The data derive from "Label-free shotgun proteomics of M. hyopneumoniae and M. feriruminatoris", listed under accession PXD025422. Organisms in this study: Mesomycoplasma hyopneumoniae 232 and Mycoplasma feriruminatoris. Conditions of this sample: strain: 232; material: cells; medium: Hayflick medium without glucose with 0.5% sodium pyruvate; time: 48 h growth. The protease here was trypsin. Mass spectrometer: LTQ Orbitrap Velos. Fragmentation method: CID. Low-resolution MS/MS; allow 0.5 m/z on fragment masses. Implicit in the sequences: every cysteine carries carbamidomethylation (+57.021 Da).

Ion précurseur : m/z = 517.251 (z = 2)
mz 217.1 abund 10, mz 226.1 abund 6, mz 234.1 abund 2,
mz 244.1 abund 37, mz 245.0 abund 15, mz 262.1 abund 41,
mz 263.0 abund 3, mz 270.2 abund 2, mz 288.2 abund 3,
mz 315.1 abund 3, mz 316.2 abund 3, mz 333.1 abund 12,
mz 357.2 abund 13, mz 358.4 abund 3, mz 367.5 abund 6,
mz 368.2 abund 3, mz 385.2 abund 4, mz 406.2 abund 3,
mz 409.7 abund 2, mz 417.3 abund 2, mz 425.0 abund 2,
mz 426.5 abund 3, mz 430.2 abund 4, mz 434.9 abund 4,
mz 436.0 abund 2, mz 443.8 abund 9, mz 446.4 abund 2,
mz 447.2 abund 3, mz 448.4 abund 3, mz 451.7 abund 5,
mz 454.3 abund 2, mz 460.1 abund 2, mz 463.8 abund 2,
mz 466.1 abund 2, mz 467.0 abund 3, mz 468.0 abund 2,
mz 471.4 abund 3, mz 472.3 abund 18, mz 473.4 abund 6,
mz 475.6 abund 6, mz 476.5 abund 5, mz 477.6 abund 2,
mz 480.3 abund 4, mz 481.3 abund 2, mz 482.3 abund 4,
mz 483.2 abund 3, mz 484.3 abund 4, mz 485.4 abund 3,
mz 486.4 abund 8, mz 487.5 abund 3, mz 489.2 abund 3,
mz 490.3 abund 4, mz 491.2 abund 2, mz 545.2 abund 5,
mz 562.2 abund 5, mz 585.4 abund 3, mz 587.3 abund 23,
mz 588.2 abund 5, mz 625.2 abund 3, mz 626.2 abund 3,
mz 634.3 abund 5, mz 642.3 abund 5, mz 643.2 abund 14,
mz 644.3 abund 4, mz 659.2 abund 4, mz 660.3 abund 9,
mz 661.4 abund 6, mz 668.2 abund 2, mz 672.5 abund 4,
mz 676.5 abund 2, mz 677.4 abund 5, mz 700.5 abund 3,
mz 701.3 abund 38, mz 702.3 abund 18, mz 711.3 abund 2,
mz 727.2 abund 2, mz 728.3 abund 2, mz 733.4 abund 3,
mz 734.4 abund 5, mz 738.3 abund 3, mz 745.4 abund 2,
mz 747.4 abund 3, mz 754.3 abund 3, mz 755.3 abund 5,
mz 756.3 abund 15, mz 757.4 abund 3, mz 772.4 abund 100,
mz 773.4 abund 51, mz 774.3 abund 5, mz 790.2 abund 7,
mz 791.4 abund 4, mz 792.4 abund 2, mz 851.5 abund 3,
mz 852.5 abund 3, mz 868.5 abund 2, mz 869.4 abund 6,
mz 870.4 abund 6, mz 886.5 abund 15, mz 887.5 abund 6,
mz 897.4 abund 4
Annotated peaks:
244.1 → y2 +PK
357.2 → y3 +L
472.3 → y4 +D
587.3 → y5 +D
701.3 → y6 +N
772.4 → y7 +A
886.5 → y8 +N
443.8 → y8 2+
262.1 → b2 +FN
333.1 → b3 +A
447.2 → b4 +N
562.2 → b5 +D
677.4 → b6 +D
790.2 → b7 +L
315.1 → b3-H2O
545.2 → b5-NH3
659.2 → b6-H2O
660.3 → b6-NH3
234.1 → a2
358.4 → y3 M+1
473.4 → y4 M+1
588.2 → y5 M+1
702.3 → y6 M+1
773.4 → y7 M+1
791.4 → b7 M+1
Proposed peptide: FNANDDLPK (firm, 99%)
Monoisotopic mass: 1032.4876 Da
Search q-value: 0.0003
From protein: Large ribosomal subunit protein uL4 (rplD, Q601L4)
Taxon: Mesomycoplasma hyopneumoniae
Precursor neutral mass: 1032.487 Da
Order taken from the database: P8-K9